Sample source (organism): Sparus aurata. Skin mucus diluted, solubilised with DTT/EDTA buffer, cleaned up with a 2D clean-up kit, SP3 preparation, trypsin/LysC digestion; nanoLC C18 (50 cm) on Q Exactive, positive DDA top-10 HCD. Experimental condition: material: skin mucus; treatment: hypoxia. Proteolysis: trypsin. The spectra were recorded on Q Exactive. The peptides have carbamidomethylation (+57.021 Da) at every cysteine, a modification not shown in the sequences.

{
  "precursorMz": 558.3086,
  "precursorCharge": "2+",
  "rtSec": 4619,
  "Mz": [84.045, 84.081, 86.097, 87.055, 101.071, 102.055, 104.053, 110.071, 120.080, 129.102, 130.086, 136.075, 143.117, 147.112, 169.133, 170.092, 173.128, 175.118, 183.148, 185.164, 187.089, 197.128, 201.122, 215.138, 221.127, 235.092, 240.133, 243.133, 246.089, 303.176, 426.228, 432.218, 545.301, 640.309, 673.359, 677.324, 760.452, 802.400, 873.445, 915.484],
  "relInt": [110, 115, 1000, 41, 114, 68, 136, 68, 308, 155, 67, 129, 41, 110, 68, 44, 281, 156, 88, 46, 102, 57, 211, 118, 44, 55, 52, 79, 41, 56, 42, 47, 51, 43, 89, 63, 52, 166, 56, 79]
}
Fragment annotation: 86.097 [Imm-L/I], 173.128 [a2], 201.122 [b2], 802.400 [y6], 175.118 [y1], 215.138 [internal-IE-CO], 101.071 [Imm-Q], 84.045 [Imm-E-H2O], 673.359 [y5], 243.133 [internal-IE], 915.484 [y7], 102.055 [Imm-E], 303.176 [y2], 545.301 [y4], 432.218 [y3]
Top hit: SLIEQIEQR
Probability: 99%
Molecular formula: C47H82N14O17; Theoretical neutral mass: 1114.5982 Da; Precursor mass error: +3.9 ppm; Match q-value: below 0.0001; Protein: Conserved oligomeric Golgi complex subunit 3 (COG3, A0A671TR37); Protein positions: 307-315; Measured neutral mass: 1114.603 Da